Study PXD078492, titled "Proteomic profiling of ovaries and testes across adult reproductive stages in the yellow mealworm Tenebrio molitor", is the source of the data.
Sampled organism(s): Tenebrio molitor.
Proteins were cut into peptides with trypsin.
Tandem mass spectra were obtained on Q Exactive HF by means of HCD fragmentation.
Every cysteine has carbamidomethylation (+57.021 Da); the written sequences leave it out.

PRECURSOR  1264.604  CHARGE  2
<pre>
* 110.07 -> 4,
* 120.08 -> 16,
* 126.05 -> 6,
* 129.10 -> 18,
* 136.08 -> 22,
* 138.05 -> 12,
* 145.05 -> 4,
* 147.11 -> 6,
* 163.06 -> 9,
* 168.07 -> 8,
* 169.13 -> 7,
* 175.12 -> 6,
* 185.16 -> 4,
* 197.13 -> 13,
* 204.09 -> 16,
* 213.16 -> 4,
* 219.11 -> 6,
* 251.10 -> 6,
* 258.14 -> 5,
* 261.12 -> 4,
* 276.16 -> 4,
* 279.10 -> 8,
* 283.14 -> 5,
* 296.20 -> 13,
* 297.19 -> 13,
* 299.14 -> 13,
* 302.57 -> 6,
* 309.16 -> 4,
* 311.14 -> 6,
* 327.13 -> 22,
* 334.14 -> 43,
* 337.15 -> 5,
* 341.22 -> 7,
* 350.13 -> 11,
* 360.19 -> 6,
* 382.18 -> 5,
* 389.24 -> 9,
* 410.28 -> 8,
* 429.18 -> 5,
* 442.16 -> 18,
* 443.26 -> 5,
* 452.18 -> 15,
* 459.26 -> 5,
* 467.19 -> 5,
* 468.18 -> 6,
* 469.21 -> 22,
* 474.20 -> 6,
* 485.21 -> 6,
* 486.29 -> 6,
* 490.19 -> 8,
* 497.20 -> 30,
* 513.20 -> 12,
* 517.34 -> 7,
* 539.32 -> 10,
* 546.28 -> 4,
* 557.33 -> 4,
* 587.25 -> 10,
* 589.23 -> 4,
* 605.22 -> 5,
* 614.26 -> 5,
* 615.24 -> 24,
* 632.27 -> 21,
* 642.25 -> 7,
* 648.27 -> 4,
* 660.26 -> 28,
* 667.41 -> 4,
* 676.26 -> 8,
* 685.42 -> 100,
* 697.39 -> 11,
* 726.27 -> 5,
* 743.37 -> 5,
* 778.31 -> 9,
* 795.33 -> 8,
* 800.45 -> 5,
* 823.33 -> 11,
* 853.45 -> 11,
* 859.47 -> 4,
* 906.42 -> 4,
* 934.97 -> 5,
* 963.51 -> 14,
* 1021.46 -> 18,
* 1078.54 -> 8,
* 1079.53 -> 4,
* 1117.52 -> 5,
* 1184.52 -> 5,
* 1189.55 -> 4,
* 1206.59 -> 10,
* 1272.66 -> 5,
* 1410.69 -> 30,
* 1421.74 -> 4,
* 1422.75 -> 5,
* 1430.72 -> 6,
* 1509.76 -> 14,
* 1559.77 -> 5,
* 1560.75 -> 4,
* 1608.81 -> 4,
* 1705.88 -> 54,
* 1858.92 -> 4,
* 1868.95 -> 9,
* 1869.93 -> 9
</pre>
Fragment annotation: y6 at 685.42; y16 at 1705.88; b3 at 334.14; y13 at 1410.69; b4 at 497.20; b5 at 660.26; int YY at 327.13; Imm-Y at 136.08; a4 at 469.21; a5 at 632.27; int DYY at 442.16; y1-H2O at 129.10; Imm-F at 120.08; y14 at 1509.76; y8 at 963.51; int PAK at 297.19; int YY-CO at 299.14; int PV at 197.13; int PVV at 296.20; int ADYY at 513.20; int ADY at 350.13; y16^2 at 853.45; b6 at 823.33; y11 at 1206.59; int PAKLE at 539.32; int YYYP at 587.25; y3 at 389.24; y17 at 1868.95; int PAKL at 410.28; int YYY at 490.19; y9 at 1078.54; a6 at 795.33; int DY at 279.10; int PV-CO at 169.13; b5-H2O at 642.25; y4 at 517.34; b2 at 219.11; int DY-CO at 251.10; int YPV at 360.19; y1 at 147.11; int YPVV at 459.26; y7 at 800.45; y2-H2O at 258.14; int DYYY at 605.22; y17^2 at 934.97; int PVVF at 443.26; y15 at 1608.81; y6-H2O at 667.41; y2 at 276.16; int YP at 261.12
Proposed peptides:
1. FADYYYPVVFGGADYDPAKLEK (0.99)
Elemental formula: C122H166N24O35
Matched intensity: 69%
Cleavages seen: 17 of 21
Protein: Glutathione S-transferase delta (GSTd1, A0A077CXE3)
Organism: Tenebrio molitor